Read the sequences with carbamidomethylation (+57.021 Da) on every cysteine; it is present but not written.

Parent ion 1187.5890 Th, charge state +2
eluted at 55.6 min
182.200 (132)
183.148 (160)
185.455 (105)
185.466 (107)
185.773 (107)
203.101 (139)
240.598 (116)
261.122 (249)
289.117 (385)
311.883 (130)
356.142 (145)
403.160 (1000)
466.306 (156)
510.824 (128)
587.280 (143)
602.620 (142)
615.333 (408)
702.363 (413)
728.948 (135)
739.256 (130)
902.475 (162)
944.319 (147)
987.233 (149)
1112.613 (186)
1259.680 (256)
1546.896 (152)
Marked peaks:
a2	261.122
b2	289.117
int. PEE	356.142
b3	403.160
b5	587.280
y5	615.333
y6	702.363
y8	902.475
y10	1112.613
y11	1259.680
Proposed sequence: [Delta:H(2)C(2)]-DFNLANEGIDFPLSISPEELK
Confidence in the match: about even, 40%
Runners-up: something else, about even, 60%

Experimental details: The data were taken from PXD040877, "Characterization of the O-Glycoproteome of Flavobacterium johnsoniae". Sample origin: Flavobacterium johnsoniae UW101. Experimental condition: strain: UW101; material: soluble fraction; extract: SDS-PAGE gel bands, trypsin digest. Peptides were generated by digestion with trypsin. Acquisition was done on Orbitrap Fusion Lumos.